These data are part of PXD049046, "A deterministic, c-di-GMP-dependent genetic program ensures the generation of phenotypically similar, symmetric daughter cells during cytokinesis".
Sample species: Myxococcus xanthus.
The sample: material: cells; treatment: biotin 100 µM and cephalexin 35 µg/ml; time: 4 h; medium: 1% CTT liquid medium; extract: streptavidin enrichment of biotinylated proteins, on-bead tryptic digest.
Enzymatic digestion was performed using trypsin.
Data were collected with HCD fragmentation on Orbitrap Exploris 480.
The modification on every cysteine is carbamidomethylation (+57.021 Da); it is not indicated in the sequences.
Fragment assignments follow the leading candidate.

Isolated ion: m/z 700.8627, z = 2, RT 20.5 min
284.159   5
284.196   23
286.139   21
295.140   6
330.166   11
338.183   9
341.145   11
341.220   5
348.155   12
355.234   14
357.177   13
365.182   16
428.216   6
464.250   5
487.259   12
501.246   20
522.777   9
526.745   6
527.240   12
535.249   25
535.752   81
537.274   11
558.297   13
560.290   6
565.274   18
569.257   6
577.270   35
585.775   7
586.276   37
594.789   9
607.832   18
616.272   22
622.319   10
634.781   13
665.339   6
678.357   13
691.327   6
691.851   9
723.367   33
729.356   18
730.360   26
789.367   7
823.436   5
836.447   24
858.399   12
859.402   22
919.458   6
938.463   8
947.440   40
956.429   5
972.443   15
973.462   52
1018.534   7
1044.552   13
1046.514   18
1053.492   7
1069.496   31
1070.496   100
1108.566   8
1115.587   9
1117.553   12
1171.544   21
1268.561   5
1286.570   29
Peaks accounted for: 365.18 -> y2 | 464.25 -> y3 | 622.32 -> y5 | 723.37 -> y6 | 836.45 -> y7 | 487.26 -> y8++ | 1044.55 -> y9 | 522.78 -> y9++ | 1115.59 -> y10 | 558.30 -> y10++ | 607.83 -> y11++ | 665.34 -> y12++ | 286.14 -> b3 | 357.18 -> b4 | 428.22 -> b5 | 565.27 -> b6 | 678.36 -> b7 | 348.16 -> y2-NH3 | 919.46 -> b10-H2O | 1018.53 -> b11-H2O | 691.85 -> p-H2O++
Hits:
1. ADVAAHITGTVW(+31.99)K 90%
Mods: dioxidation on W12
Molecular formula: C62H97N17O20
Theoretical neutral mass: 1399.7096 Da
Intensity explained: 25%
Protein's organism: Myxococcus xanthus
Precursor neutral mass: 1399.711 Da
Residues the ladder does not order: G9-T10, W12-K13